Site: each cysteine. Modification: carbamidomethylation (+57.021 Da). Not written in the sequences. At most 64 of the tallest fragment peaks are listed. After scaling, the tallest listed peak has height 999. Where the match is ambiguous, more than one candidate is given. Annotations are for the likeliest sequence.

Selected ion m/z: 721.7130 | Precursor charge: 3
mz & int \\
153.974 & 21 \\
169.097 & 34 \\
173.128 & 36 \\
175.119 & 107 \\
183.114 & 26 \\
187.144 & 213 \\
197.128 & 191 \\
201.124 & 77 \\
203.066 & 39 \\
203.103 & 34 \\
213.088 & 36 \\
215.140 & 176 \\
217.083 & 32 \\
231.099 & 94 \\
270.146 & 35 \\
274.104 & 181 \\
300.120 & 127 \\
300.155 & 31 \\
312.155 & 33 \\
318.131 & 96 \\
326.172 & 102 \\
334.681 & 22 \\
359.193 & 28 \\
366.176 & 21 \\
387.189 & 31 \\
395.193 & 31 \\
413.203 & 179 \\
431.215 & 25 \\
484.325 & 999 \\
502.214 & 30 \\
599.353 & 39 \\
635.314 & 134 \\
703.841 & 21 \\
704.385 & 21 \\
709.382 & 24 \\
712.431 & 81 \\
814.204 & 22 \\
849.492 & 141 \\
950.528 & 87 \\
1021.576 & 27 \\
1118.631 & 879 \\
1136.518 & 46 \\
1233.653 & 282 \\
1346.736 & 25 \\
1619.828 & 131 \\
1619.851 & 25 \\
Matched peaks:
175.119	y1 +R
484.325	y4 +PLV
599.353	y5 +D
712.431	y6 +L
849.492	y7 +H
950.528	y8 +T
1021.576	y9 +A
1118.631	y10 +P
1233.653	y11 +D
1346.736	y12 +I
709.382	y13²⁺ +A
1619.828	y15 +SD
215.140	b2 +IT
431.215	b4 +ES
197.128	b2-H2O
326.172	b3-H2O
413.203	b4-H2O
187.144	a2
169.097	int PA
173.128	int SI-CO
183.114	int SI-H2O
201.124	int SI
203.066	int SD
203.103	int TE-CO
213.088	int DP
217.083	int ES
231.099	int TE
270.146	int PAT
274.104	int SDA
300.120	int TES-H2O
300.155	int DAI
318.131	int TES
366.176	int HLD
387.189	int ISDA
635.314	int PATHLD
Assignment: ITESISDAIDPATHLDPLVR
Estimated confidence: very strong, 99%
Runners-up: none found
Formula: C94H155N25O33
Calculated mass: 2162.1219 Da
Share of listed intensity explained: 94%
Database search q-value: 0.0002
Source protein: Importin-95 (BJF96_g6813, A0A444RTG5)
Protein positions: 439-458
Measured neutral mass: 2162.117 Da

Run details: This one is from Verticillium dahliae JR2. The peptides come from proteins digested with trypsin. MS instrument: Q Exactive HF. Processing: isotope clusters collapsed and converted to charge 1; other peaks left as measured.